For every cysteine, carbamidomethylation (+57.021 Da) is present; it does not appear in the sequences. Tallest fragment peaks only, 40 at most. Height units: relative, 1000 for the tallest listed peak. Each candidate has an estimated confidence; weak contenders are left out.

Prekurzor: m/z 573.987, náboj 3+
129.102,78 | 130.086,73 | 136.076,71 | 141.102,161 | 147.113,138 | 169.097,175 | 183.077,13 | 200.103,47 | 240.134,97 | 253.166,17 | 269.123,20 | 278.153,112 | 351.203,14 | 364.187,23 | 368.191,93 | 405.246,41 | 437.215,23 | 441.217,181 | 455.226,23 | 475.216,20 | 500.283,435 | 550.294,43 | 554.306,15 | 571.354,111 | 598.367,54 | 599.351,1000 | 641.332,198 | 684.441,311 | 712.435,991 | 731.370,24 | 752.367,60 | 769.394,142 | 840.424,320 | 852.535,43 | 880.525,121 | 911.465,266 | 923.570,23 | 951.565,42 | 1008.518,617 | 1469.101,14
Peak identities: 147.113 (y1 +K), 278.153 (y2 +M), 441.217 (y3 +Y), 554.306 (y4 +I), 641.332 (y5 +S), 769.394 (y6 +Q), 840.424 (y7 +A), 911.465 (y8 +A), 1008.518 (y9 +P), 500.283 (b4), 599.351 (b5 +V), 712.435 (b6 +L), 405.246 (b7(2+) +P), 880.525 (b8 +A), 951.565 (b9 +A), 129.102 (y1-H2O), 130.086 (y1-NH3), 752.367 (y6-NH3), 253.166 (b2-NH3), 571.354 (a5), 684.441 (a6), 852.535 (a8), 923.570 (a9), 141.102 (int(PA-CO)), 169.097 (int(PA)), 200.103 (int(AQ)), 240.134 (int(PAA)), 364.187 (int(SIY)), 368.191 (int(PAAQ)), 455.226 (int(PAAQS)), 136.076 (imm. Y)
Best hit: IRTEVLPAAQSIYMK - 99%
Mods: none
Molecular formula: C77H130N20O22S
Calculated mass: 1718.9389 Da
Measured neutral mass: 1718.939 Da

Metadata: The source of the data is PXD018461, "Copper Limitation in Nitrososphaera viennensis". Origin (species): Nitrososphaera viennensis EN76. Conditions of this sample: strain: EN76; material: cells; treatment: copper limitation (TETA chelator); time: 13 days; extract: TRIzol protein extract. Digestion enzyme: trypsin. Acquisition was done on Q Exactive Plus. Note that fragments of known charge are reported as if singly charged.